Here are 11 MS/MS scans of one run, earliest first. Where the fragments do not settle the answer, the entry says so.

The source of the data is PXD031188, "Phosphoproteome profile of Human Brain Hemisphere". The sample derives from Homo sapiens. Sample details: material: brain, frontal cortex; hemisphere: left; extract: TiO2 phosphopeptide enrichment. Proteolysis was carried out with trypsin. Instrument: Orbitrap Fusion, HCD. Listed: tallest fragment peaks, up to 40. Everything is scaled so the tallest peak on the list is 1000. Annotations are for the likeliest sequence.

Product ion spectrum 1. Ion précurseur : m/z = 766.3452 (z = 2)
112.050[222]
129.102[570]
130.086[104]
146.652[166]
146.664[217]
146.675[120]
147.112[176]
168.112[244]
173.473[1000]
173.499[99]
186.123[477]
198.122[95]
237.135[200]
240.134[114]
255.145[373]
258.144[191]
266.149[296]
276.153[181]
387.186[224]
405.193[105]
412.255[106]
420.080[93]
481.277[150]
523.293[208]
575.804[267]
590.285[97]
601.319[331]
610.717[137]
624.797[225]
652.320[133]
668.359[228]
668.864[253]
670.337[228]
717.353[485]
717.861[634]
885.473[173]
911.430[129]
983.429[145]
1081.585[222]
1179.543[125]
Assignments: 147.11: y1 +K, 276.15: y2 +E, 405.19: y3 +E, 601.32: y5 +PV, 983.43: y8 +SKS[+79.9663], 1179.54: y10 +PV, 590.29: y10++, 186.12: b2 +GK, 129.10: y1-H2O, 130.09: y1-NH3, 258.14: y2-H2O, 387.19: y3-H2O, 670.34: y6-H3PO4, 885.47: y8-H3PO4, 1081.59: y10-H3PO4, 624.80: y11-H3PO4++, 168.11: b2-H2O, 255.15: b3-H3PO4, 717.35: p-H3PO4++, 412.26: int PVSK, 717.86: p-H3PO4++ M+1
Matches: {"GKS[+79.9663]PVSKS[+79.9663]PVEEK": "98%"}
Monoisotopic mass: 1530.6732 Da
Cleavages seen: 7 of 12
Protein match: Neurofilament medium polypeptide (NEFM, P07197)
Position in protein: 665-677
Protein's organism: Homo sapiens
Measured neutral mass: 1530.676 Da

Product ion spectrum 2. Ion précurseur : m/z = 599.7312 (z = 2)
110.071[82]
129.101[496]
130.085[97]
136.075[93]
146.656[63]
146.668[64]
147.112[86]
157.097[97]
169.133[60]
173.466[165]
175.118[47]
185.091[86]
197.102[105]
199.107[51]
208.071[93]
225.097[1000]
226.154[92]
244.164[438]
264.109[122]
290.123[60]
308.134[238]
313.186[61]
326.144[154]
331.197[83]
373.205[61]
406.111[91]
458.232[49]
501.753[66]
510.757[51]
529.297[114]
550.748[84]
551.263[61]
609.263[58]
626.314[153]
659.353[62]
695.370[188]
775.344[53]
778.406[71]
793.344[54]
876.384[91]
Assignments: 147.11: y1 +K, 244.16: y2 +P, 609.26: y5 +PTS[+79.9663], 793.34: y7 +PS, 225.10: b2 +SH, 406.11: b3 +T[+79.9663], 129.10: y1-H2O, 130.09: y1-NH3, 226.15: y2-H2O, 313.19: y3-H3PO4, 695.37: y7-H3PO4, 876.38: y8-H3PO4, 308.13: b3-H3PO4, 197.10: a2, 157.10: int PS-CO, 185.09: int PS, 199.11: int PT, 110.07: H immonium
Matches: {"SHT[+79.9663]PSPTS[+79.9663]PK": "50%", "SHT[+79.9663]PS[+79.9663]PTSPK": "45%"}
Too few site-determining ions to place the modification firmly.
Protein match: Adenylyl cyclase-associated protein 2 (CAP2, P40123)
Position in protein: 305-314
Protein's organism: Homo sapiens
Measured neutral mass: 1197.448 Da

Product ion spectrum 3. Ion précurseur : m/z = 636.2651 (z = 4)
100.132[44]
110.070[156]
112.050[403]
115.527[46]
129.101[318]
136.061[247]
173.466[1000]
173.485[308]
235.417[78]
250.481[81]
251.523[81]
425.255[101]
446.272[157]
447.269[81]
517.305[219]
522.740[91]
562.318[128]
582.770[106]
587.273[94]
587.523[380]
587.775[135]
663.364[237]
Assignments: 425.26: y3 +HIR, 562.32: y4 +H, 663.36: y5 +T, 522.74: b8++, 110.07: H immonium
Matches: {"ERREEQTDTS[+79.9663]DGES[+79.9663]VTHHIR": "25%", "ERREEQTDT[+79.9663]SDGES[+79.9663]VTHHIR": "10%", "ERREEQTDT[+79.9663]S[+79.9663]DGESVTHHIR": "10%"}
Too few site-determining ions to place the modification firmly.
Measured neutral mass: 2541.031 Da

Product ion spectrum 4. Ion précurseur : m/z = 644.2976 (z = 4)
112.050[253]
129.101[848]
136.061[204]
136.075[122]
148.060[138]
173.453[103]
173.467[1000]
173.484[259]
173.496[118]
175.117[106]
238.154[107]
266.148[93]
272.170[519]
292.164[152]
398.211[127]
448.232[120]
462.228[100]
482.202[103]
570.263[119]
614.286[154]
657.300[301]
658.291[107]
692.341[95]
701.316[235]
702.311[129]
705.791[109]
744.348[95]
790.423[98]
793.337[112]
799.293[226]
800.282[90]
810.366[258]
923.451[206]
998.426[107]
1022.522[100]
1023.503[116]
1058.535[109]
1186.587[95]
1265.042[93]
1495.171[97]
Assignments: 175.12: y1 +R, 272.17: y2 +P, 799.29: y7, 810.37: b8, 923.45: b9 +I, 462.23: b9++, 1022.52: b10 +V, 614.29: y6-H3PO4, 701.32: y7-H3PO4, 793.34: b8-NH3, 136.08: Y immonium
Matches: {"AKTDHGAEIVYKS[+79.9663]PVVSGDTS[+79.9663]PR": "75%", "AKTDHGAEIVY[+79.9663]KSPVVSGDTS[+79.9663]PR": "5%"}
Too few site-determining ions to place the modification firmly.
Protein match: Microtubule-associated protein tau (MAPT, P10636)
Position in protein: 701-723
Protein's organism: Homo sapiens
Measured neutral mass: 2573.161 Da

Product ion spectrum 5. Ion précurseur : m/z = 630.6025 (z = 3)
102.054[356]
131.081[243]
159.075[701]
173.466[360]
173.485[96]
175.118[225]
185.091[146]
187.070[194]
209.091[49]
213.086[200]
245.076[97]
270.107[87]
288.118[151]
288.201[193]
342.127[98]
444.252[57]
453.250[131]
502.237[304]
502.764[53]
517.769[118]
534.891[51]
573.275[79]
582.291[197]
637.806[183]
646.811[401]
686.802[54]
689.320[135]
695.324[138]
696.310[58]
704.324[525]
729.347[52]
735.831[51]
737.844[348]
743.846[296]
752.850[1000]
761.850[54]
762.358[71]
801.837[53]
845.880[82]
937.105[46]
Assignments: 175.12: y1 +R, 288.20: y2 +I, 502.24: y8++, 801.84: y13++, 534.89: y13+++, 159.08: b2 +TG, 288.12: b3 +E, 444.25: y4-H3PO4, 453.25: y8-H3PO4++, 517.77: y9-H3PO4++, 582.29: y10-H3PO4++, 646.81: y11-H3PO4++, 704.32: y12-H3PO4++, 752.85: y13-H3PO4++, 845.88: y15-H3PO4++, 270.11: b3-H2O, 131.08: a2, 185.09: int PD-CO, 187.07: int GE, 213.09: int PD, 245.08: int DE, 342.13: int EPD, 102.05: E immonium
Matches: {"TGEPDEEEGTFRSS[+79.9663]IR": "65%", "TGEPDEEEGTFRS[+79.9663]SIR": "30%", "TGEPDEEEGT[+79.9663]FRSSIR": "5%"}
Too few site-determining ions to place the modification firmly.
Protein match: Phospholemman (FXYD1, O00168)
Position in protein: 70-85
Protein's organism: Homo sapiens
Measured neutral mass: 1888.786 Da

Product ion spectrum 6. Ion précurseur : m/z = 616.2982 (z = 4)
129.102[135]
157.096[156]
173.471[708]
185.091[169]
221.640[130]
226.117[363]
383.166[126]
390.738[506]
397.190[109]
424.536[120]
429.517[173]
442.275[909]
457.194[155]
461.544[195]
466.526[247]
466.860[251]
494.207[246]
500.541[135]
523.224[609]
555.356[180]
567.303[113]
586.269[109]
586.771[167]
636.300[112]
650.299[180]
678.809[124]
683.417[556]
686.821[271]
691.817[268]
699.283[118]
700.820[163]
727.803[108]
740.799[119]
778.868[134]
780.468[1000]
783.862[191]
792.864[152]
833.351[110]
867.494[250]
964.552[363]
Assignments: 442.28: y4, 221.64: y4++, 555.36: y5 +L, 683.42: y7 +GA, 780.47: y8 +P, 390.74: y8++, 867.49: y9 +S, 964.55: y10 +P, 383.17: b3 +[-17.0265]-QRD, 699.28: b13++, 466.53: b13+++, 523.22: b5-H3PO4, 586.27: b12-H3PO4++, 650.30: b13-H3PO4++, 700.82: b14-H3PO4++, 740.80: b14-H2O++, 792.86: b16-H3PO4++, 157.10: int PS-CO, 185.09: int PS, 226.12: int PGA, 466.86: b13+++ M+1
Matches: {"[-17.0265]-QRDAS[+79.9663]PGRGSHGQTPSPGALPLGR": "85%"}
Monoisotopic mass: 2461.1612 Da
Cleavages seen: 8 of 23
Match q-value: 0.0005
Protein match: Synapsin-1 (SYN1, P17600)
Position in protein: 423-446
Protein's organism: Homo sapiens
Measured neutral mass: 2461.164 Da

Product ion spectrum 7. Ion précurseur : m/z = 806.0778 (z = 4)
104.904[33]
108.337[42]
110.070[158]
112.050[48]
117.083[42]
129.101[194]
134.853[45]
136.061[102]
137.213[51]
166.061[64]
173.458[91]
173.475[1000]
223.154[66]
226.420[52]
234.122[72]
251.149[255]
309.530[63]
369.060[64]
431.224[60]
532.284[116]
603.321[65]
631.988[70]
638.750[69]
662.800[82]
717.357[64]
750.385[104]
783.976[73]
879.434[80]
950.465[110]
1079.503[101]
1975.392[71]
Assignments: 532.28: y4, 603.32: y5 +A, 750.39: y6 +F, 879.43: y7 +E, 950.47: y8 +A, 1079.50: y9 +E, 717.36: y12++ +PEK, 251.15: b2 +LH, 223.15: a2, 110.07: H immonium
Matches: {"LHHYDERS[+79.9663]DGESDS[+79.9663]PEKEAEFAPYPR": "35%", "LHHYDERSDGES[+79.9663]DS[+79.9663]PEKEAEFAPYPR": "30%", "LHHY[+79.9663]DERSDGESDS[+79.9663]PEKEAEFAPYPR": "10%", "LHHYDERS[+79.9663]DGES[+79.9663]DSPEKEAEFAPYPR": "10%"}
Too few site-determining ions to place the modification firmly.
Protein match: Amyloid-beta A4 precursor protein-binding family A member 1 (APBA1, Q02410)
Position in protein: 235-260
Protein's organism: Homo sapiens
Measured neutral mass: 3220.282 Da

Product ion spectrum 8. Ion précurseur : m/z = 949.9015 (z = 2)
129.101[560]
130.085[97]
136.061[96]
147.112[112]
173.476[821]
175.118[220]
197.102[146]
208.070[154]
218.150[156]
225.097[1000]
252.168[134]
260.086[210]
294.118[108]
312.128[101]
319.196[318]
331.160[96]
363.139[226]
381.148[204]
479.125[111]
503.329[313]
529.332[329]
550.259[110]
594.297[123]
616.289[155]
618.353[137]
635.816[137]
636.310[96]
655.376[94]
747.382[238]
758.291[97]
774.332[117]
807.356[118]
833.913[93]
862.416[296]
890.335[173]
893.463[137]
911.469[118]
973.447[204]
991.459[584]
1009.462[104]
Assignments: 147.11: y1 +K, 218.15: y2 +A, 319.20: y3 +T, 529.33: y5 +PI, 1009.46: y9, 225.10: b2 +SH, 312.13: b3 +S, 479.13: b4 +S[+79.9663], 890.34: b8, 129.10: y1-H2O, 130.09: y1-NH3, 294.12: b3-H2O, 381.15: b4-H3PO4, 197.10: a2
Matches: {"SHSS[+79.9663]PSLNPDTS[+79.9663]PITAK": "85%", "SHSS[+79.9663]PSLNPDT[+79.9663]SPITAK": "10%"}
Too few site-determining ions to place the modification firmly.
Monoisotopic mass: 1897.7860 Da
Cleavages seen: 8 of 16
Protein match: PH and SEC7 domain-containing protein 3 (PSD3, Q9NYI0)
Position in protein: 1009-1025
Protein's organism: Homo sapiens
Measured neutral mass: 1897.788 Da

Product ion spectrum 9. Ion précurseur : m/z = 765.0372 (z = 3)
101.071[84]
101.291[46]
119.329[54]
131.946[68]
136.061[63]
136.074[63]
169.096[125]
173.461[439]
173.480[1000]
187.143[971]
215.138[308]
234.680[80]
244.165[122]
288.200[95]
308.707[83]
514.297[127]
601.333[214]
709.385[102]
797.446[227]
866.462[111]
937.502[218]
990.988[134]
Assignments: 288.20: y2 +LR, 514.30: y4 +PE, 601.33: y5 +S, 797.45: y7 +PV, 215.14: b2 +TL, 866.46: y8-H3PO4, 937.50: y9-H3PO4, 990.99: y18-H3PO4++, 187.14: a2, 101.07: Q immonium
Matches: {"TLSDVEDQKELAS[+79.9663]PVSPELR": "90%"}
Monoisotopic mass: 2292.0886 Da
Cleavages seen: 5 of 19
Protein match: E3 ubiquitin-protein ligase UBR4 (UBR4, Q5T4S7)
Position in protein: 166-185
Protein's organism: Homo sapiens
Measured neutral mass: 2292.090 Da

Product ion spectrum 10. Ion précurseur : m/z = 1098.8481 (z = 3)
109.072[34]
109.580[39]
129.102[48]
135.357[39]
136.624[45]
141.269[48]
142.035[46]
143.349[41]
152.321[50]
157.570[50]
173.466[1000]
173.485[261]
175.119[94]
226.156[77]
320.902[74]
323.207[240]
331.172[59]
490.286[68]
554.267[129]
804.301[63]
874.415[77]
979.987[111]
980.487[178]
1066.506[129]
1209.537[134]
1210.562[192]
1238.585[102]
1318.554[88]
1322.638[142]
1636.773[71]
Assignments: 175.12: y1 +R, 490.29: y4 +ALM, 1209.54: y10, 1322.64: y11 +I, 1636.77: y13 +WQ, 979.99: y16++ +PPK, 331.17: b3 +SRS, 874.42: y14-NH3++, 554.27: b6-H3PO4, 1238.59: b14-H3PO4, 1318.55: b14-H2O, 323.21: int PPK, 980.49: y16++ M+1
Matches: {"SRSPGS[+79.9663]PVGEGTGSPPKWQIGEQEFEALMR": "50%", "SRSPGSPVGEGTGS[+79.9663]PPKWQIGEQEFEALMR": "25%", "SRS[+79.9663]PGSPVGEGTGSPPKWQIGEQEFEALMR": "5%"}
Too few site-determining ions to place the modification firmly.
Protein match: Alpha-adducin (ADD1, P35611)
Position in protein: 353-382
Protein's organism: Homo sapiens
Measured neutral mass: 3293.522 Da

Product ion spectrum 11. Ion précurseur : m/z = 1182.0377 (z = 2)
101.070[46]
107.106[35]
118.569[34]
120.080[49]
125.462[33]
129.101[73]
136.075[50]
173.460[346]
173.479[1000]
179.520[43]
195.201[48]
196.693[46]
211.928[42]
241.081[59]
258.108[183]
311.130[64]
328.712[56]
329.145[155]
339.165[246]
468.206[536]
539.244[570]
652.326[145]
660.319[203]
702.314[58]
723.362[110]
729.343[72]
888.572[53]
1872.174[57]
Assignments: 660.32: y6, 339.17: b3 +[-17.0265]-QVQ, 468.21: b4 +E, 539.24: b5 +A, 652.33: b6 +I, 723.36: b7 +A, 129.10: y1-H2O, 729.34: y7-H3PO4, 258.11: int QE, 329.15: int QEA, 101.07: Q immonium
Matches: {"[-17.0265]-QVQEAIAGISNAAQATS[+79.9663]PTDEAK": "85%"}
Monoisotopic mass: 2362.0690 Da
Cleavages seen: 6 of 22
Protein match: Catenin alpha-2 (CTNNA2, P26232)
Position in protein: 246-268
Protein's organism: Homo sapiens
Measured neutral mass: 2362.061 Da